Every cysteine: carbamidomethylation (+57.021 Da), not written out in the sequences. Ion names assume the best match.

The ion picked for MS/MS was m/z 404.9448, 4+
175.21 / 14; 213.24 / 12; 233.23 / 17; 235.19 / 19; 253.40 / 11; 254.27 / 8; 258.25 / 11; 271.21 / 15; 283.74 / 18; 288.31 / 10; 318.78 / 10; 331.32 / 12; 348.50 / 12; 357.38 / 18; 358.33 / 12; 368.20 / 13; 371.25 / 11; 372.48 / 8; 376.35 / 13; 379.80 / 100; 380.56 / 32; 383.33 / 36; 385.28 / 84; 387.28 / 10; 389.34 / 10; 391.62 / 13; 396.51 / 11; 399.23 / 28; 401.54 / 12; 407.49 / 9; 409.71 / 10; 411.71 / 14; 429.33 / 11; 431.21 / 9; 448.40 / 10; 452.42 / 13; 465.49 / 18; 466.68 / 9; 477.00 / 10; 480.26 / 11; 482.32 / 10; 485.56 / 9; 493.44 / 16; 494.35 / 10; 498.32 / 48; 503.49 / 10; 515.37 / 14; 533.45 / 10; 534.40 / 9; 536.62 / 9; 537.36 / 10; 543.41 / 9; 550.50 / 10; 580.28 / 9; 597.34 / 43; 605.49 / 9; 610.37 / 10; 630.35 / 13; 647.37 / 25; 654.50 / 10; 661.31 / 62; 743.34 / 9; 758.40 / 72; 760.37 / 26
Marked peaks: 175.21 y1 +R; 383.33 y3 +HA; 498.32 y4 +D; 661.31 y5 +Y; 758.40 y6 +P; 379.80 y6++; 429.33 y7++ +V; 271.21 b2 +NR; 385.28 b3 +N; 482.32 b4 +P; 597.34 b5 +D; 760.37 b6 +Y; 480.26 y4-H2O; 368.20 b3-NH3; 580.28 b5-NH3
Candidates:
#1 NRNPDYVPYDHAR	high
Chemical formula: C70H101N23O22
Calculated mass: 1615.7492 Da
Share of listed intensity explained: 48%
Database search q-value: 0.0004
From protein: Receptor-type tyrosine-protein phosphatase-like N isoform X1 (PTPRN, A0A6J0THJ4)
Location: 709-721
Species: Pogona vitticeps
Neutral mass: 1615.750 Da
Residues whose order the peaks leave open: N1-R2, H11-A12

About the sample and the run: Biological source: Pogona vitticeps. Protease: trypsin. The measurements were made on Orbitrap Fusion Lumos. Low-resolution MS/MS; allow 0.5 m/z on fragment masses.